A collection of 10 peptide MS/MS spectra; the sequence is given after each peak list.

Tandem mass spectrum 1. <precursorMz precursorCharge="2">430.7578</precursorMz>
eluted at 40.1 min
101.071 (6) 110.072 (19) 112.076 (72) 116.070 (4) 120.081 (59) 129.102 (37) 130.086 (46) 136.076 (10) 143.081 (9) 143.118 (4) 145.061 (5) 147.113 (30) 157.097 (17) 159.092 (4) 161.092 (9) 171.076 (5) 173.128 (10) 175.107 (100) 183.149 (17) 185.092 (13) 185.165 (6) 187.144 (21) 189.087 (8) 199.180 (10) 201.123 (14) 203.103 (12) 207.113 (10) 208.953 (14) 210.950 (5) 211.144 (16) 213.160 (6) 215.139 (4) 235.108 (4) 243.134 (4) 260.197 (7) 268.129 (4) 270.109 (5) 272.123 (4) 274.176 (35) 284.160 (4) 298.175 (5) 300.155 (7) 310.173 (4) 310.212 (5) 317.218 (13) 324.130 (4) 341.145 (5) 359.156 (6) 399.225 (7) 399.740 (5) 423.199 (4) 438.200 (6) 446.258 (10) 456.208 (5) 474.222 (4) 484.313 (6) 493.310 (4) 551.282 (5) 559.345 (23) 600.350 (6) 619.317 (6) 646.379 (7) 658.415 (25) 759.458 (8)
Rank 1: TTVLEGIK
Chance of being right: 99%
Also possible: nothing close
Calculated mass: 859.5015 Da | Mass error: -0.5 ppm | Share of listed intensity explained: 44% | Protein's organism: Drosophila melanogaster | Observed mass: 859.501 Da
Peak identities: 147.113 (y1) | 260.197 (y2) | 317.218 (y3) | 446.258 (y4) | 559.345 (y5) | 658.415 (y6) | 759.458 (y7) | 203.103 (b2) | 129.102 (y1-H2O) | 130.086 (y1-NH3) | 185.092 (b2-H2O) | 284.160 (b3-H2O) | 175.107 (a2) | 274.176 (a3) | 300.155 (int(LEG)) | 399.225 (int(VLEG))

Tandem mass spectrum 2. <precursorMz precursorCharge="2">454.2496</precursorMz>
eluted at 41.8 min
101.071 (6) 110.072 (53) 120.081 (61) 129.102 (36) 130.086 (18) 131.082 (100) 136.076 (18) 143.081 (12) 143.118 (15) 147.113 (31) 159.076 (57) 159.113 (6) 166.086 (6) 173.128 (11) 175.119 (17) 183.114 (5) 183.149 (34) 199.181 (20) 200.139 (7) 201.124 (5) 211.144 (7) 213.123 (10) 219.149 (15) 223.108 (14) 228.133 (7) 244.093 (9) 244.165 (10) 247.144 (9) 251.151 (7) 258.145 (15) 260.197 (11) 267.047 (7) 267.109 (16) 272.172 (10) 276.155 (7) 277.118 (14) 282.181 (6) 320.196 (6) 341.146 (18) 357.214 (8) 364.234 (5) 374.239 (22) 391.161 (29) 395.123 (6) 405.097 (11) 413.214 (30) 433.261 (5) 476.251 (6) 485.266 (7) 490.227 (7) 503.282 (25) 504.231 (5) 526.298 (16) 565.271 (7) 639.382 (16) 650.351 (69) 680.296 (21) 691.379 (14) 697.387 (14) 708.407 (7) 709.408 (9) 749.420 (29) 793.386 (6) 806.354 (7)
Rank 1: SAVFENLK
Chance of being right: 99%
Also possible: nothing close
Calculated mass: 906.4811 Da | Mass error: +3.9 ppm | Share of listed intensity explained: 53% | Protein's organism: Drosophila melanogaster | Observed mass: 906.485 Da
Peak identities: 147.113 (y1) | 260.197 (y2) | 374.239 (y3) | 503.282 (y4) | 650.351 (y5) | 749.420 (y6) | 159.076 (b2) | 258.145 (b3) | 129.102 (y1-H2O) | 130.086 (y1-NH3) | 357.214 (y3-NH3) | 131.082 (a2) | 200.139 (int(NL-CO)) | 219.149 (int(VF-CO)) | 228.133 (int(NL)) | 244.093 (int(EN)) | 247.144 (int(VF)) | 277.118 (int(FE)) | 391.161 (int(FEN)) | 490.227 (int(VFEN)) | 120.081 (immonium F)

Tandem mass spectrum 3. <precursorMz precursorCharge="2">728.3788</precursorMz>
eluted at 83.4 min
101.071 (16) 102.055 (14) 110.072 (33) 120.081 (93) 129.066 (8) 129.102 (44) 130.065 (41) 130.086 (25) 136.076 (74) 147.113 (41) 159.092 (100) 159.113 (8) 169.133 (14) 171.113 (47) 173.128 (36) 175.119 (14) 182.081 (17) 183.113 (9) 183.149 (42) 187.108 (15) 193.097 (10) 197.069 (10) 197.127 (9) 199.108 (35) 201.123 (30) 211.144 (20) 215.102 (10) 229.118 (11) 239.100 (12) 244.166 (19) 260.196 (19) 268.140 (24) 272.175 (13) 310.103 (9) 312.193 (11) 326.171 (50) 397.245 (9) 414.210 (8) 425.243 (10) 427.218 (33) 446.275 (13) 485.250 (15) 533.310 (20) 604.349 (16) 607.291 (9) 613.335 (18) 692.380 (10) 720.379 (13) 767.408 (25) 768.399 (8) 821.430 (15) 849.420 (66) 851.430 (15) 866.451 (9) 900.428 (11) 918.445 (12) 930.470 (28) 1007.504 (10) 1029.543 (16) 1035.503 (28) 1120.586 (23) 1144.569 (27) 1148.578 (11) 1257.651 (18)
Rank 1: TPLDVYYASWLK
Chance of being right: 99%
Also possible: nothing close
Calculated mass: 1454.7446 Da | Mass error: -1.0 ppm | Share of listed intensity explained: 44% | Protein's organism: Drosophila melanogaster | Observed mass: 1454.743 Da
Peak identities: 147.113 (y1) | 260.196 (y2) | 446.275 (y3) | 533.310 (y4) | 604.349 (y5) | 767.408 (y6) | 930.470 (y7) | 1029.543 (y8) | 1144.569 (y9) | 1257.651 (y10) | 199.108 (b2) | 312.193 (b3) | 427.218 (b4) | 129.102 (y1-H2O) | 130.086 (y1-NH3) | 171.113 (a2) | 326.171 (int(PLD)) | 425.243 (int(PLDV)) | 136.076 (immonium Y) | 159.092 (immonium W)

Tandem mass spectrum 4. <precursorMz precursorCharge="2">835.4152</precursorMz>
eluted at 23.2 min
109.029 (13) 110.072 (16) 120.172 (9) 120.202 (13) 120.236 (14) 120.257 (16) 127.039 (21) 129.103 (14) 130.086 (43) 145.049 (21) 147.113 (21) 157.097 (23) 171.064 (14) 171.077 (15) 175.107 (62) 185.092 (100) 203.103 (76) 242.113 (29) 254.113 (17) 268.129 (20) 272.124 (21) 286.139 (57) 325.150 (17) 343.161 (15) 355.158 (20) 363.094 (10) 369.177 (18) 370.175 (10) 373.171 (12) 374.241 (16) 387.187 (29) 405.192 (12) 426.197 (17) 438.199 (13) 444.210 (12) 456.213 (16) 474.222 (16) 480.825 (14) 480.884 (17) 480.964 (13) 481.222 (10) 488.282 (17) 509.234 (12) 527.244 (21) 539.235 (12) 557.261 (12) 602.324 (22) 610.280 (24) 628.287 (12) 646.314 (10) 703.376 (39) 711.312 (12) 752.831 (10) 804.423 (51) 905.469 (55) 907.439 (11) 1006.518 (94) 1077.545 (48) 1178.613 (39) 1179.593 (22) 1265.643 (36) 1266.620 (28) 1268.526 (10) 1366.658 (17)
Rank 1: TTTTSTATTTTNNNIK
Chance of being right: 99%
Also possible: nothing close
Calculated mass: 1668.8166 Da | Mass error: -0.5 ppm | Share of listed intensity explained: 57% | Observed mass: 1668.816 Da
Peak identities: 147.113 (y1) | 374.241 (y3) | 488.282 (y4) | 602.324 (y5) | 703.376 (y6) | 804.423 (y7) | 905.469 (y8) | 1006.518 (y9) | 1077.545 (y10) | 1178.613 (y11) | 1265.643 (y12) | 1366.658 (y13) | 203.103 (b2) | 405.192 (b4) | 129.103 (y1-H2O) | 130.086 (y1-NH3) | 185.092 (b2-H2O) | 286.139 (b3-H2O) | 387.187 (b4-H2O) | 474.222 (b5-H2O) | 646.314 (b7-H2O) | 175.107 (a2)

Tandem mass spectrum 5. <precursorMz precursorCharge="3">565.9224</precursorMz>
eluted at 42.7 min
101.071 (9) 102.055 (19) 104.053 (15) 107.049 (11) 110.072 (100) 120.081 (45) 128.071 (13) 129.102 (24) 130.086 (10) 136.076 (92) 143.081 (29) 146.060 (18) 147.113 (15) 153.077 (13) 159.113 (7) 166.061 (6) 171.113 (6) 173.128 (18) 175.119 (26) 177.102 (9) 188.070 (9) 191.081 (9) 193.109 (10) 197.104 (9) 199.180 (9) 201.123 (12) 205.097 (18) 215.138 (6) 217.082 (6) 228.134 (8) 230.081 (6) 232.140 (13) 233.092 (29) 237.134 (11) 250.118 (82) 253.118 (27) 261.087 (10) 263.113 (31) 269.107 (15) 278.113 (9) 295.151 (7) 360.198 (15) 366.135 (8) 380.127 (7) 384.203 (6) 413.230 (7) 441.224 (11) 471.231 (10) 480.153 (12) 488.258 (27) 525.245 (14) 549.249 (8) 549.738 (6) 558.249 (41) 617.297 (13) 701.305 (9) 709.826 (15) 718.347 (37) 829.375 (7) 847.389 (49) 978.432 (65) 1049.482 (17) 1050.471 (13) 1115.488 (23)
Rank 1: NYGFVHMETEQQGR
Chance of being right: 99%
Also possible: nothing close
Calculated mass: 1694.7471 Da | Mass error: -1.0 ppm | Share of listed intensity explained: 60% | Protein's organism: Drosophila melanogaster | Observed mass: 1694.745 Da
Peak identities: 175.119 (y1) | 232.140 (y2) | 360.198 (y3) | 488.258 (y4) | 617.297 (y5) | 718.347 (y6) | 847.389 (y7) | 1115.488 (y9) | 558.249 (y9++) | 709.826 (y12++) | 278.113 (b2) | 471.231 (y4-NH3) | 829.375 (y7-H2O) | 549.738 (y9-NH3++) | 261.087 (b2-NH3) | 701.305 (b6-NH3) | 250.118 (a2) | 177.102 (int(GF-CO)) | 205.097 (int(GF)) | 237.134 (int(VH)) | 269.107 (int(HM)) | 384.203 (int(FVH)) | 441.224 (int(GFVH)) | 101.071 (immonium Q) | 102.055 (immonium E) | 104.053 (immonium M) | 110.072 (immonium H) | 120.081 (immonium F) | 136.076 (immonium Y)

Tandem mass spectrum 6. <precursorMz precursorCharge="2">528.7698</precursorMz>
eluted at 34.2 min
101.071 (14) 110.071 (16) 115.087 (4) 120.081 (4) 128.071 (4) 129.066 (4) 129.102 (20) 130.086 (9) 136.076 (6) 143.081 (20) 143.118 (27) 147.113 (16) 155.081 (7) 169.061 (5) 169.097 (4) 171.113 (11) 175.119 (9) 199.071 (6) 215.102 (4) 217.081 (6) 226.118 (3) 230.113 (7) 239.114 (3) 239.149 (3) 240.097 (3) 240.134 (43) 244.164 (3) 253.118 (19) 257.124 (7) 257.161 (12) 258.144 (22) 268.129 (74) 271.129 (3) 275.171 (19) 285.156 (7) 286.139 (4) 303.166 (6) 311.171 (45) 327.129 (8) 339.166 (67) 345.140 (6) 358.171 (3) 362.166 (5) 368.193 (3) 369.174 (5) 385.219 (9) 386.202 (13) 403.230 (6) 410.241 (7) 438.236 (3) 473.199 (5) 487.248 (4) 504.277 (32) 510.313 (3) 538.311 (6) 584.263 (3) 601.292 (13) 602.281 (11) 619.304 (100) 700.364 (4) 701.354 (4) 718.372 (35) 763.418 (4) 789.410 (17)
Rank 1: (pyro)-QGVAVDTQQK
Chance of being right: 99%
Also possible: nothing close
Calculated mass: 1055.5247 Da | Mass error: +0.3 ppm | Share of listed intensity explained: 81% | Protein's organism: Drosophila melanogaster | Observed mass: 1055.525 Da
Peak identities: 147.113 (y1) | 275.171 (y2) | 403.230 (y3) | 504.277 (y4) | 619.304 (y5) | 718.372 (y6) | 789.410 (y7) | 169.061 (b2) | 268.129 (b3) | 339.166 (b4) | 438.236 (b5) | 129.102 (y1-H2O) | 130.086 (y1-NH3) | 257.161 (y2-H2O) | 258.144 (y2-NH3) | 385.219 (y3-H2O) | 386.202 (y3-NH3) | 487.248 (y4-NH3) | 601.292 (y5-H2O) | 602.281 (y5-NH3) | 700.364 (y6-H2O) | 240.134 (a3) | 311.171 (a4) | 410.241 (a5) | 143.118 (int(VA-CO)) | 171.113 (int(VA)) | 199.071 (int(DT-H2O)) | 215.102 (int(VD)) | 217.081 (int(DT)) | 230.113 (int(TQ)) | 257.124 (int(QQ)) | 286.139 (int(AVD)) | 327.129 (int(DTQ-H2O)) | 345.140 (int(DTQ)) | 358.171 (int(TQQ)) | 473.199 (int(DTQQ)) | 101.071 (immonium Q)

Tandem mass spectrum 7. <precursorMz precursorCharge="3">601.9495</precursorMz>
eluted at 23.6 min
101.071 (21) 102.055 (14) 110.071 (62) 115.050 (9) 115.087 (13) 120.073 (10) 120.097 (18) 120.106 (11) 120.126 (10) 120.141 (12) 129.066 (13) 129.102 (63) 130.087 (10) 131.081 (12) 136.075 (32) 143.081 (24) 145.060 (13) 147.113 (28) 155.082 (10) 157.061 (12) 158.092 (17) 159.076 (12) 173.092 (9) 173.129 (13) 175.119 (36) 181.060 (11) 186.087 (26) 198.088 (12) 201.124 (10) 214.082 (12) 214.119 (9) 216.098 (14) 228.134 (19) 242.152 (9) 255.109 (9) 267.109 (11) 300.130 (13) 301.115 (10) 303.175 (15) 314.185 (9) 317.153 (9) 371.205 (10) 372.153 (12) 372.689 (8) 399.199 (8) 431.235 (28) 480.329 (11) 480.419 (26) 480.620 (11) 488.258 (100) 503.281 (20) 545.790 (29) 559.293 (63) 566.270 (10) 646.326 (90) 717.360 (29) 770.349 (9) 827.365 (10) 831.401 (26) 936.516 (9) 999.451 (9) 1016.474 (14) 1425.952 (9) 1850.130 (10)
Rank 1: GSSSAGAGGGVGGANASAGGAGAR
Chance of being right: 90%
Also possible: nothing close
Calculated mass: 1802.8256 Da | Mass error: +0.6 ppm | Share of listed intensity explained: 46% | Protein's organism: Drosophila melanogaster | Observed mass: 1802.827 Da
Peak identities: 175.119 (y1) | 303.175 (y3) | 431.235 (y5) | 488.258 (y6) | 559.293 (y7) | 646.326 (y8) | 717.360 (y9) | 831.401 (y10) | 1016.474 (y13) | 145.060 (b2) | 158.092 (y1-NH3) | 999.451 (y13-NH3) | 214.082 (b3-H2O) | 301.115 (b4-H2O) | 372.153 (b5-H2O) | 770.349 (b11-H2O) | 827.365 (b12-H2O) | 186.087 (int(GAG)) | 198.088 (int(SAG-H2O)) | 214.119 (int(GGV)) | 216.098 (int(SAG)) | 300.130 (int(GGAN))

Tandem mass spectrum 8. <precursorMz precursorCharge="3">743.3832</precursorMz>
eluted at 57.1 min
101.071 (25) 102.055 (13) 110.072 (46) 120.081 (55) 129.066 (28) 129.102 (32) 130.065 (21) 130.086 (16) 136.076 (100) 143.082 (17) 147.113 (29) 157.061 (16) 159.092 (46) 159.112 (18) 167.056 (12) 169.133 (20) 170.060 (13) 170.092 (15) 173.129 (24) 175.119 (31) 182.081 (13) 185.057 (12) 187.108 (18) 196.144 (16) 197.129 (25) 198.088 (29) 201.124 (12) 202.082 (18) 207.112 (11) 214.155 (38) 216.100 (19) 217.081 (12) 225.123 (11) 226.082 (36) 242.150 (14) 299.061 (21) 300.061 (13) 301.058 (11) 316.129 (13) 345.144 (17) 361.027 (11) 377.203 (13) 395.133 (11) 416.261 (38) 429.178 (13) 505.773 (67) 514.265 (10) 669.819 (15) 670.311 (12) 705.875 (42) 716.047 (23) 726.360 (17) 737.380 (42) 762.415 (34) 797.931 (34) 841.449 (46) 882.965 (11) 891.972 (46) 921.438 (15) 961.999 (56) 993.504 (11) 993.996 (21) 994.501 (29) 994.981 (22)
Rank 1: QLGM(ox)TSAISLAEPRPEDLQR
Chance of being right: 90%
Also possible: nothing close
Calculated mass: 2227.1267 Da | Mass error: +0.5 ppm | Share of listed intensity explained: 40% | Protein's organism: Drosophila melanogaster | Observed mass: 2227.128 Da
Peak identities: 175.119 (y1) | 416.261 (y3) | 505.773 (y8++) | 705.875 (y12++) | 762.415 (y13++) | 797.931 (y14++) | 841.449 (y15++) | 891.972 (y16++) | 993.996 (y18++) | 242.150 (b2) | 514.265 (y4-NH3) | 993.504 (y8-NH3) | 882.965 (y16-H2O++) | 961.999 (y18-CH4SO++) | 225.123 (b2-NH3) | 429.178 (b4-NH3) | 101.071 (a1) | 214.155 (a2) | 737.380 (precursor-H2O+++) | 102.055 (immonium E) | 994.501 (y18++ isotope)

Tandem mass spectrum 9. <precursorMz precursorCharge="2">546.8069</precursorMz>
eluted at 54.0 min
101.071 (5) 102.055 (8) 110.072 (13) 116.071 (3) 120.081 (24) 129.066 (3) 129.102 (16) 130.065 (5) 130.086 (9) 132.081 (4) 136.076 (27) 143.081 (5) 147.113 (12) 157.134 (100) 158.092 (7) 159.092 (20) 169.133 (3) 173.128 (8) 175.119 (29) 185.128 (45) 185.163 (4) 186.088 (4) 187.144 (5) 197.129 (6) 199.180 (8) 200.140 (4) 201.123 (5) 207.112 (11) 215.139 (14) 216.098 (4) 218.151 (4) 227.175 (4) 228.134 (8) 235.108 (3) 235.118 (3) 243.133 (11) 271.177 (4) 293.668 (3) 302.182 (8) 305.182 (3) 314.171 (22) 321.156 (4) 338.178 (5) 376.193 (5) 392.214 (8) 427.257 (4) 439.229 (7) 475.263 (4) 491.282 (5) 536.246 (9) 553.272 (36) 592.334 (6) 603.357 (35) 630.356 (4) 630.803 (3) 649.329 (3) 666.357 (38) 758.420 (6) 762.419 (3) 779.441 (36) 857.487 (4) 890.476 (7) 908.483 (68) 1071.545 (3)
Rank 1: AIELINTYR
Chance of being right: 99%
Also possible: nothing close
Calculated mass: 1091.5975 Da | Mass error: +1.6 ppm | Share of listed intensity explained: 65% | Protein's organism: Drosophila melanogaster | Observed mass: 1091.599 Da
Peak identities: 175.119 (y1) | 338.178 (y2) | 439.229 (y3) | 553.272 (y4) | 666.357 (y5) | 779.441 (y6) | 908.483 (y7) | 185.128 (b2) | 314.171 (b3) | 427.257 (b4) | 158.092 (y1-NH3) | 321.156 (y2-NH3) | 536.246 (y4-NH3) | 649.329 (y5-NH3) | 762.419 (y6-NH3) | 890.476 (y7-H2O) | 157.134 (a2) | 199.180 (int(LI-CO)) | 200.140 (int(IN-CO)) | 215.139 (int(IE-CO)) | 216.098 (int(NT)) | 227.175 (int(LI)) | 228.134 (int(IN)) | 243.133 (int(IE)) | 102.055 (immonium E) | 136.076 (immonium Y)

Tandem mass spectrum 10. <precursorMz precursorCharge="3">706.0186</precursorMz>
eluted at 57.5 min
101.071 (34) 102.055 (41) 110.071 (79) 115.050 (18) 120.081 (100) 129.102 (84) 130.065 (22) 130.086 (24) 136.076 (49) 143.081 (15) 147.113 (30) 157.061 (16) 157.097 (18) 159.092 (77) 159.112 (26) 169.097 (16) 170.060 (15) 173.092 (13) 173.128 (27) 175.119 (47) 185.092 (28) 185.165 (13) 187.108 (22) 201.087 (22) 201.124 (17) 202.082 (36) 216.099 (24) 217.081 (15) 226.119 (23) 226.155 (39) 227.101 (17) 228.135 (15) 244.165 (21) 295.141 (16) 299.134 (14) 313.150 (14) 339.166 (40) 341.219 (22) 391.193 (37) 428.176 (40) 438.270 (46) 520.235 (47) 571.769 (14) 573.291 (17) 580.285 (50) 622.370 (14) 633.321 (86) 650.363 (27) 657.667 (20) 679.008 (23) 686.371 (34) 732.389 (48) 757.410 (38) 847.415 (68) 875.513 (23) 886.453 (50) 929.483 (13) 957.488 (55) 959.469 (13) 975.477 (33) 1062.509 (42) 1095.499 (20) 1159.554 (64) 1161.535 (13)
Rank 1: KTDDLLAEAPSQDVIESER
Chance of being right: 99%
Also possible: nothing close
Calculated mass: 2115.0332 Da | Mass error: +0.4 ppm | Share of listed intensity explained: 43% | Protein's organism: Drosophila melanogaster | Observed mass: 2115.034 Da
Peak identities: 175.119 (y1) | 391.193 (y3) | 520.235 (y4) | 633.321 (y5) | 732.389 (y6) | 847.415 (y7) | 975.477 (y8) | 1062.509 (y9) | 1159.554 (y10) | 580.285 (y10++) | 173.092 (b3++) | 573.291 (b5) | 686.371 (b6) | 757.410 (b7) | 886.453 (b8) | 957.488 (b9) | 571.769 (y10-NH3++) | 295.141 (int(PSQ-H2O)) | 313.150 (int(PSQ)) | 428.176 (int(PSQD)) | 101.071 (immonium Q) | 102.055 (immonium E)

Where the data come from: Sample from Drosophila melanogaster. Protein digestion was performed with trypsin. Instrument = Q Exactive; fragmentation = HCD.